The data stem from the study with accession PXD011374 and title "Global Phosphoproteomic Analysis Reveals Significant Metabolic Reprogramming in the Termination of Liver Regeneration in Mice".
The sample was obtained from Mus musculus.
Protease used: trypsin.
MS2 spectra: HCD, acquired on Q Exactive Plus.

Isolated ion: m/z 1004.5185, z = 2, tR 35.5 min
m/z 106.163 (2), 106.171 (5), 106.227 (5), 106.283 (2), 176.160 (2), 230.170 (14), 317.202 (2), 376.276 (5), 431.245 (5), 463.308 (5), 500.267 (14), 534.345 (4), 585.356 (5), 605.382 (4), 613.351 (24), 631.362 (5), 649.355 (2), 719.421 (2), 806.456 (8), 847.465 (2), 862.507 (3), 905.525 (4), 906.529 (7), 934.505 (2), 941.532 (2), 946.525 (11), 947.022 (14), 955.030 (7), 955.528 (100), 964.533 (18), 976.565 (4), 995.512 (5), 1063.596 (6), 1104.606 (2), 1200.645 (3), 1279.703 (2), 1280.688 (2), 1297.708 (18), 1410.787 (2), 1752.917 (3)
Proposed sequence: (tmt)-SNS(ph)LPHSAVSNAASK(tmt) 99%
Molecular formula: C76[13C]8H141N22[15N]2O30P; Monoisotopic mass: 2007.0192 Da; Precursor mass error: +1.6 ppm; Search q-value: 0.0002; Order taken from the database: none
Explained peaks: cleaved tag = 230.170, b1 = 317.202, y1 = 376.276, b2 = 431.245, y2 = 463.308, b3-H3PO4 = 500.267, y3 = 534.345, y4 = 605.382, b4-H3PO4 = 613.351, y11++ = 649.355, y5 = 719.421, y6 = 806.456, b6-H3PO4 = 847.465, y7 = 905.525, precursor-H3PO4++ = 955.528, y8 = 976.565, precursor-H2O++ = 995.512, y9 = 1063.596, b9-H3PO4 = 1104.606, y10 = 1200.645, y11-H2O = 1279.703, y11-NH3 = 1280.688, y11 = 1297.708, y12 = 1410.787